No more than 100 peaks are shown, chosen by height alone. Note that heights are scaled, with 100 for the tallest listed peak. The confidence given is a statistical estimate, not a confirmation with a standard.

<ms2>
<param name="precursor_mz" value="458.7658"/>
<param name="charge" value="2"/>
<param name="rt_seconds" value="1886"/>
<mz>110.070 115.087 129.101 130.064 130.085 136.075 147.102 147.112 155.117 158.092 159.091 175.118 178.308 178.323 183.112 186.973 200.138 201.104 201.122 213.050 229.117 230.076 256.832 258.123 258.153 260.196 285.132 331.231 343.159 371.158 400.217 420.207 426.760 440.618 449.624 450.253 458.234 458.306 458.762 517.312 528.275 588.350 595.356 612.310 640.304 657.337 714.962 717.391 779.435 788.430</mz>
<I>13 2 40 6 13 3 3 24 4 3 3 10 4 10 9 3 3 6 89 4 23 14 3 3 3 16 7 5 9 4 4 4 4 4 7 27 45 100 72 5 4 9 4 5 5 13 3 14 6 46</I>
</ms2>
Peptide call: KAEAWALK [99%]
Modified residues: none | Elemental formula: C43H69N11O11 | Calculated monoisotopic mass: 915.5178 Da | Error: -0.8 ppm | Intensity explained: 43% | Backbone bonds with an ion: 7 of 7 | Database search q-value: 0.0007 | Measured neutral mass: 915.517 Da
Ions assigned: y1-H2O+ at 129.101, y1-NH3+ at 130.085, y1+ at 147.112, imm(W) at 159.091, b2-NH3+ at 183.112, b2+ at 200.138, y2+ at 260.196, y3+ at 331.231, b4+ at 400.217, parent-NH3++ at 450.253, parent++ at 458.762, y4+ at 517.312, y5+ at 588.350, b6-NH3+ at 640.304, b6+ at 657.337, y6+ at 717.391, y7+ at 788.430

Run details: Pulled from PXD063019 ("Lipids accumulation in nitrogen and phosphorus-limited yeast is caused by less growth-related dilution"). The study's record names Yarrowia lipolytica and Rhodotorula toruloides. Proteins were cut into peptides with trypsin. The fragments were produced by HCD.